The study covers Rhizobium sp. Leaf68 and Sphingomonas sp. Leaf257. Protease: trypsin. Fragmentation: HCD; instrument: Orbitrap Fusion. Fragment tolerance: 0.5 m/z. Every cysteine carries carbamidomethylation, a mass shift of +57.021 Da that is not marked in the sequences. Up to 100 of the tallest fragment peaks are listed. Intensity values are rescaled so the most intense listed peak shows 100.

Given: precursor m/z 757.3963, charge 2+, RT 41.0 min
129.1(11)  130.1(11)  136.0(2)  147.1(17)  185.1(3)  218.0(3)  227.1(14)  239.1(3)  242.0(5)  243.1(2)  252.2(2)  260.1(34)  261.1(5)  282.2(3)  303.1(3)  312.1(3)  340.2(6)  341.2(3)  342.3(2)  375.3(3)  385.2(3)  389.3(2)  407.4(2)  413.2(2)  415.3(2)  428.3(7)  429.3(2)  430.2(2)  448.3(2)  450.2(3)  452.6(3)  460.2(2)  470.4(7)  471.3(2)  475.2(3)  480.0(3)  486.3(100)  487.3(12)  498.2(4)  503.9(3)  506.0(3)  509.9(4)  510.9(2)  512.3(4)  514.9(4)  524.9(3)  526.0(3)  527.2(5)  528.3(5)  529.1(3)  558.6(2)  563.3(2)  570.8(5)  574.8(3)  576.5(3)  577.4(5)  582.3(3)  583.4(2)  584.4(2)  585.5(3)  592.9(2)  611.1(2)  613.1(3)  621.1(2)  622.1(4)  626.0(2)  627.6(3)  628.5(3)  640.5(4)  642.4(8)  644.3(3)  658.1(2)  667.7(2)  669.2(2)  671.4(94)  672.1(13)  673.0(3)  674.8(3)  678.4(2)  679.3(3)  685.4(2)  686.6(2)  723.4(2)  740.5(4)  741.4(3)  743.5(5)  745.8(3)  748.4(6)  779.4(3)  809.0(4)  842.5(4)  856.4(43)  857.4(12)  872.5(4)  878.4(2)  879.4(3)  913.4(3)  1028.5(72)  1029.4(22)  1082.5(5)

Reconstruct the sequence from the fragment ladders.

With m/z 757.3963 and charge 2+, the precursor has a neutral mass of 1512.778 Da.

y ions: C-terminus first, starting mass water plus a proton (19.018):
y1 147.1: +128.1 = K/Q
y2 260.1: +113.0 = L/I
y3 389.3: +129.2 = E
y4 486.3: +97.0 = P
y? 672.1: +185.8 = possibly W, or A + D, or E + G, or S + V
y? 872.5: +200.4 = possibly A + E, or L/I + S, or T + V
From the last y ion to the intact peptide (MH+): 641.3 = a gap of unknown composition

The b-ion series, read from the N-terminus, with a start of 1.007 (one proton):
b? 527.2: +526.2 = a gap of unknown composition
b? 642.4: +115.2 = D
b? 743.5: +101.1 = T
b? 842.5: +99.0 = V
b? 913.4: +70.9 = A
b? 1028.5: +115.1 = D

That gives <gap 526.2>DTVADPEL(K/Q); these steps do not settle the rest. Leu and Ile weigh the same, so both are written L.

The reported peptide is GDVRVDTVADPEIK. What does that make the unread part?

526.2 Da is GDVRV, whose residues add up to 526.286.
The whole peptide comes to 1512.778 Da, against 1512.778 measured.

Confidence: secure, 99%
Fragment annotation: y1-H2O = 129.1, y1-NH3 = 130.1, y1 = 147.1, y2 = 260.1, y3 = 389.3, y4 = 486.3, y4 13C = 487.3, b5 = 527.2, b6 = 642.4, y12²⁺ = 671.4, y6 = 672.1, y6 13C = 673.0, b7 = 743.5, b8 = 842.5, y8 = 872.5, b9 = 913.4, b10 = 1028.5, b10 13C = 1029.4